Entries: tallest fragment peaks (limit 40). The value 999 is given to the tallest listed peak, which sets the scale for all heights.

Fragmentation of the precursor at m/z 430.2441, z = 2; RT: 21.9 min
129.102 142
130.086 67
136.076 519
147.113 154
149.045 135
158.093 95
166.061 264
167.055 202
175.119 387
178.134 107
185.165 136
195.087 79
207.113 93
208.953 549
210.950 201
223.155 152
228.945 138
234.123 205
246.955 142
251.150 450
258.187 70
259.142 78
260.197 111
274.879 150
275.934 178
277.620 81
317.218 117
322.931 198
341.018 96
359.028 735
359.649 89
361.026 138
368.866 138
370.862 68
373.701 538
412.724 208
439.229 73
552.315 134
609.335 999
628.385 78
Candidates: {"LHGIYTR": 0.99}
Chemical formula: C39H62N12O10
Theoretical neutral mass: 858.4712 Da
Precursor mass error: +2.9 ppm
Intensity explained: 41%
Bond coverage: 5 of 6
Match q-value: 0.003
Protein match: TKL/MLK/TAK1 protein kinase (PTSG_07786, F2UGB7)
Residues: 310-316
Protein's organism: Salpingoeca rosetta
Residues whose order the peaks leave open: Y5-T6
Explained peaks:
175.119  y_1
439.229  y_3
552.315  y_4
609.335  y_5
373.701  y_6^2
251.150  b_2
158.093  y_1-NH3
259.142  y_2-NH3
223.155  a_2
195.087  internal HG
136.076  imm. Y

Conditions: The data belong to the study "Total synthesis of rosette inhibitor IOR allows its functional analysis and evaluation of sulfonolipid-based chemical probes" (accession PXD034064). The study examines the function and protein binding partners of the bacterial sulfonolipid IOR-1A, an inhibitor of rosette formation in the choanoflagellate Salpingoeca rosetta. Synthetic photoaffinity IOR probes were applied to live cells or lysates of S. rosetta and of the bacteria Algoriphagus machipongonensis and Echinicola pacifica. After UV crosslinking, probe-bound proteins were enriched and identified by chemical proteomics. Enzyme used for proteolysis: trypsin.